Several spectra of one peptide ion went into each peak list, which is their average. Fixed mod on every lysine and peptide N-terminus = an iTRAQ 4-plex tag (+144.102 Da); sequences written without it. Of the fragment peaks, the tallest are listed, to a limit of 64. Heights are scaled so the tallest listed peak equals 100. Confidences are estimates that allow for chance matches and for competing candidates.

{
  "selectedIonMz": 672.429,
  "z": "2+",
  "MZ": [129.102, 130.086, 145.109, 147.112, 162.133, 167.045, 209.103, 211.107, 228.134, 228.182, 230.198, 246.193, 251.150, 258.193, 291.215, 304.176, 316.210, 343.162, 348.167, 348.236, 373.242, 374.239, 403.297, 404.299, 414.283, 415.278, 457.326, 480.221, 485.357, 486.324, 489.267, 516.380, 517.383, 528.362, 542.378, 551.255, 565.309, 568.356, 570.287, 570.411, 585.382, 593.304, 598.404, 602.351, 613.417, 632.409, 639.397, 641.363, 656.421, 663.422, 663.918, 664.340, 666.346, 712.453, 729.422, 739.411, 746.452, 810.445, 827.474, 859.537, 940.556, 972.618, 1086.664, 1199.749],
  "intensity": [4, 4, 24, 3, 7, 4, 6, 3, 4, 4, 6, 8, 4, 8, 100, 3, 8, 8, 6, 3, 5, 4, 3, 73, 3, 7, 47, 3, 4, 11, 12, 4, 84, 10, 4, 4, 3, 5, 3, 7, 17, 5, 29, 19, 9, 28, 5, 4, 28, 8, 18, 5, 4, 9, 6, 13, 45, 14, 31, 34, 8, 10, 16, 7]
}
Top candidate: INLLNDLLK
Est. probability: 99%
Modified residues: only the fixed ones | Chemical formula: C56[13C]6H110N14[15N]2O16 | Calculated monoisotopic mass: 1342.8428 Da | Explained intensity: 70% | Bonds covered: 8 of 8 | Order not fixed by the main ion series: none
Fragment matches: 291.215 y1; 404.299 y2; 517.383 y3; 632.409 y4; 746.452 y5; 859.537 y6; 972.618 y7; 1086.664 y8; 258.193 b1; 598.404 b4; 712.453 b5; 827.474 b6; 940.556 b7; 729.422 y5-NH3; 810.445 b6-NH3; 230.198 a1; 457.326 a3; 570.411 a4; 663.422 precursor-H2O 2+; 663.918 precursor-NH3 2+; 228.134 int. NL; 343.162 int. LND; 145.109 intact tag

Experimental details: Species of origin: Plasmodium falciparum. Method used for fragmentation: HCD.